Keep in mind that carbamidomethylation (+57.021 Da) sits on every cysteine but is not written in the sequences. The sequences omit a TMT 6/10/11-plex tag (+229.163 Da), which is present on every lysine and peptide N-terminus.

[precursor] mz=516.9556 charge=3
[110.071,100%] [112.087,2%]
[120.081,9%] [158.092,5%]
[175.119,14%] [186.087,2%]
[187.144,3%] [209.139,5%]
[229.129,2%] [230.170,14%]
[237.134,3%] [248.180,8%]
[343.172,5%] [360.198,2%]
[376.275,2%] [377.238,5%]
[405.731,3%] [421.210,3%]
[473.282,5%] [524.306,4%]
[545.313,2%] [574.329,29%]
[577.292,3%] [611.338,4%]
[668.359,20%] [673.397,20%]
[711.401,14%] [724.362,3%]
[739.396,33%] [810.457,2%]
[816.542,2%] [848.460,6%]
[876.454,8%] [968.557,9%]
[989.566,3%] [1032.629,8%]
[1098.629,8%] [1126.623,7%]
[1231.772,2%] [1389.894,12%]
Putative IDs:
- FFSGAHVTINAR: 99%
Chemical formula: C68[13C]4H110N19[15N]O18
Monoisotopic mass: 1547.8412 Da
Precursor mass error: +2.5 ppm
Bonds covered: 10 of 11
Precursor neutral mass: 1547.845 Da
Residues whose order the peaks leave open: N10-A11
Identified fragments: imm. H at 110.071, imm. R-NH3 at 112.087, imm. F at 120.081, y1-NH3 at 158.092, y1 at 175.119, internal NA at 186.087, internal HV-CO at 209.139, y2-NH3 at 229.129, tag ion at 230.170, internal HV at 237.134, y3-NH3 at 343.172, y3 at 360.198, b1 at 377.238, y7(2+) at 405.731, y4 at 473.282, b2 at 524.306, y5 at 574.329, b3 at 611.338, b4 at 668.359, y6 at 673.397, a5 at 711.401, b5 at 739.396, y7 at 810.457, a6 at 848.460, b6 at 876.454

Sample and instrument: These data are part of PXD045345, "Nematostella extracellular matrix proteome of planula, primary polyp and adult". The analysed material came from Nematostella vectensis. Conditions of this sample: material: decellularized mesoglea (extracellular matrix). Digestion: trypsin. MS instrument: Q Exactive.